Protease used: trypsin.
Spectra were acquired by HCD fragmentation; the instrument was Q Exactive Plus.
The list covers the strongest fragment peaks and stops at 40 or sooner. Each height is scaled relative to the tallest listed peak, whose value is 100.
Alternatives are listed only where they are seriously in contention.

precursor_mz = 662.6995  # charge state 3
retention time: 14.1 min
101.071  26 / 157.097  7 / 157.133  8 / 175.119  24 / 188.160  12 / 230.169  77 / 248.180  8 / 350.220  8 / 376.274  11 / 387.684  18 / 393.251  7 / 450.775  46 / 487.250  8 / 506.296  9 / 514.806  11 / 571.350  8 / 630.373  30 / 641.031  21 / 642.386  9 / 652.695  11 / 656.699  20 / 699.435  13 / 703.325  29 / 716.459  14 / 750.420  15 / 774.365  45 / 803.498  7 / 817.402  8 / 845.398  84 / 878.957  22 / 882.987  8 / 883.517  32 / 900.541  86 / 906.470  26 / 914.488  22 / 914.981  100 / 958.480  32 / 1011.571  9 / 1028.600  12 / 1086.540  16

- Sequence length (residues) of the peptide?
  A total of 14 residues.

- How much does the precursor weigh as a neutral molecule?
  It is 1985.077 Da, since (m/z − 1.00728) × 3 gives that value.

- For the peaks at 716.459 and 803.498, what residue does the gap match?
  They sit 87.039 apart, and that matches serine (S) (residue mass 87.032).

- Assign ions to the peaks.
    175.119 y1
  716.459 y4
  803.498 y5
  900.541 y6
  450.775 y6++
  1028.600 y7
  514.806 y7++
  571.350 y8++
  642.386 y10++
  750.420 y12++
  487.250 b2
  703.325 b4
  774.365 b5
  845.398 b6
  958.480 b7
  1086.540 b8
  699.435 y4-NH3
  350.220 y4-NH3++
  883.517 y6-NH3
  1011.571 y7-NH3
  506.296 y7-NH3++
  817.402 a6
  656.699 p-H2O+++
  101.071 imm(Q)
  230.169 tag ion

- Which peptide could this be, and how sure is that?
  1) [TMT6plex]-PC[Carbamidomethyl]SEAALQPSPSK[TMT6plex]R: 99%

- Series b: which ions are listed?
  b2, b4, b5, b6, b7 and b8.

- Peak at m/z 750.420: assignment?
  The peak at m/z 750.420 is assigned to y12++, which represents the last 12 residues (SEAALQPSPSKR), charge 2+.